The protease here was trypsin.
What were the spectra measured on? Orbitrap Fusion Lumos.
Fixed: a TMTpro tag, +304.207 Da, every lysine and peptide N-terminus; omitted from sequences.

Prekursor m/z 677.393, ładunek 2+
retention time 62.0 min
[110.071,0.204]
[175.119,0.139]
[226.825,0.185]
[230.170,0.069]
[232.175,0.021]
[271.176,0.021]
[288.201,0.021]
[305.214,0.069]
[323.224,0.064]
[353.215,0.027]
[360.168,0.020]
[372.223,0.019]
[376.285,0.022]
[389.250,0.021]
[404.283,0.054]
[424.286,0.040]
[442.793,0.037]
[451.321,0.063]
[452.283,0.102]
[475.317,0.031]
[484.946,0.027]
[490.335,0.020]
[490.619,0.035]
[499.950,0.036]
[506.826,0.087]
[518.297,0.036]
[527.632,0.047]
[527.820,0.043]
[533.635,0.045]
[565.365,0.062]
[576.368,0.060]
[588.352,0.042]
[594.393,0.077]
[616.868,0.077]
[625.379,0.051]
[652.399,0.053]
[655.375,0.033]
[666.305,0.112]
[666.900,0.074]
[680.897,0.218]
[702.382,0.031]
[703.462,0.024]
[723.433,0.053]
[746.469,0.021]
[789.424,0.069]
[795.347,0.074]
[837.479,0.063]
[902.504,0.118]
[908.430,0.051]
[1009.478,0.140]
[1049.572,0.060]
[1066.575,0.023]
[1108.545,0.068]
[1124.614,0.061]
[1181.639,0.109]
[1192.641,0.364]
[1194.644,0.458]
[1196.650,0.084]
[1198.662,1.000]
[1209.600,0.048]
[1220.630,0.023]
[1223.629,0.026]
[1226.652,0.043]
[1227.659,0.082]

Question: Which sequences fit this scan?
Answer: FLSANQTLR
Assignment confidence: high
Other contenders: none

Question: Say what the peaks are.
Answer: 175.119 y(1), 902.504 y(8), 452.283 b(1), 305.214 tag ion, 789.424 y(7), 837.479 b(5), 565.365 b(2), 1049.572 b(7)-NH3, 652.399 b(3), 723.433 b(4), 424.286 a(1), 702.382 y(6), 1066.575 b(7), 389.250 y(3), 271.176 y(2)-NH3, 288.201 y(2), 372.223 y(3)-NH3
Probable second peptide in the scan: KFQYGQHTVTLETGMMAR (4+), giving 666.305 y(6), 795.347 y(7), 908.430 y(8), 1009.478 y(9), 1108.545 y(10), 1209.600 y(11)